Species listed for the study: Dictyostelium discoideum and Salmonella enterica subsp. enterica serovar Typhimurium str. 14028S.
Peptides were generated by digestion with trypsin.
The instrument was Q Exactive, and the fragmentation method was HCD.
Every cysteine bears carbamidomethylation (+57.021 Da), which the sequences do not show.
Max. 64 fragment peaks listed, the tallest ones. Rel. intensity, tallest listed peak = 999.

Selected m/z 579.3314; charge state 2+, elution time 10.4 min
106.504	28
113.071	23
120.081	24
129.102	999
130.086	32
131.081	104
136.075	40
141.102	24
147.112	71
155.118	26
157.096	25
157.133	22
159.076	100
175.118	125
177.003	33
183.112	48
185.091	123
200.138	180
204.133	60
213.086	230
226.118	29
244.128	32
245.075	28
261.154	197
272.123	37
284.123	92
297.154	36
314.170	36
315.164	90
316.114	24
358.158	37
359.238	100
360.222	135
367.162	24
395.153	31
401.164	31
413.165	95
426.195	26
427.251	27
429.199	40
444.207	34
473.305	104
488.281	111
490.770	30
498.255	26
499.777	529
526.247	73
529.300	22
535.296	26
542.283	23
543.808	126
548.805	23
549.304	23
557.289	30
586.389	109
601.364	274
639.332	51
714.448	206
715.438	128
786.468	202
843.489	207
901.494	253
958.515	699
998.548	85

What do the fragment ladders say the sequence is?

The precursor at m/z 579.3314 with charge 2+ has a neutral mass of 1156.648 Da.

Series: y; read from: C-terminus; start: water plus a proton (19.018):
y1 175.118: +156.100 = R
y3 359.238: +184.120 = a mass that would fit A + L/I
y4 488.281: +129.043 = E
y5 601.364: +113.083 = L/I
y6 714.448: +113.084 = L/I
y7 843.489: +129.041 = E
y8 958.515: +115.026 = D
Last y -> MH+ (whole peptide): 199.14 = a mass that would fit A + K

b ladder, read from the N-terminal end, beginning with a proton (1.007):
b2 200.138: +199.131 = a mass that would fit A + K
b3 315.164: +115.026 = D
b4 444.207: +129.043 = E
b5 557.289: +113.082 = L/I

These steps get as far as <199.131>DELLE<184.120>R, leaving the gaps open. Read L as L or I.

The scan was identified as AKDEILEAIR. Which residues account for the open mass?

The gap of 199.131 is AK, calculated 199.132.
The gap of 184.120 is AI, calculated 184.121.
The peptide's calculated mass is 1156.645 Da.

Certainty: 0.99
Peak assignments: 175.118 -> y1 | 183.112 -> b2-NH3 | 200.138 -> b2 | 297.154 -> b3-H2O | 314.170 -> LEA internal | 315.164 -> b3 | 358.158 -> DEI internal | 359.238 -> y3 | 426.195 -> b4-H2O | 427.251 -> ILEA internal | 444.207 -> b4 | 488.281 -> y4 | 535.296 -> y9-NH3++ | 543.808 -> y9++ | 557.289 -> b5 | 601.364 -> y5 | 714.448 -> y6 | 843.489 -> y7 | 958.515 -> y8